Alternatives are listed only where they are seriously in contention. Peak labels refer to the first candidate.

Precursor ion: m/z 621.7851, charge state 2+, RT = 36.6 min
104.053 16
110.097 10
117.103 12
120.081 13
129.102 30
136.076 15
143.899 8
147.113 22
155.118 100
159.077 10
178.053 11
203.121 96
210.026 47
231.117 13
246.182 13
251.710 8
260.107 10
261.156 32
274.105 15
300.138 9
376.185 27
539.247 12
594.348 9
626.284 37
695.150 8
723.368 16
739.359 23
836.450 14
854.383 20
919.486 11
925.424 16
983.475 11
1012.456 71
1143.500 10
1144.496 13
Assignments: 104.053 (immonium M), 129.102 (y1-H2O), 136.076 (immonium Y), 147.113 (y1), 159.077 (internal SA), 203.121 (a2), 231.117 (b2), 261.156 (y2), 274.105 (internal SAD), 300.138 (b3-H2O), 376.185 (y3), 539.247 (y4), 626.284 (y5), 739.359 (y6), 854.383 (y7), 925.424 (y8), 1012.456 (y9), 1143.500 (y10), 1144.496 (y10 13C)
Match: VMSADISYDNK
Certainty: 99%
Formula: C52H83N13O20S; Monoisotopic mass: 1241.5598 Da; Backbone bonds with an ion: 10 of 10; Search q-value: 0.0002; Neutral mass: 1241.556 Da; Residues the ladder does not order: none

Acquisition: enzyme=trypsin. How were the spectra acquired? On Q Exactive, using HCD.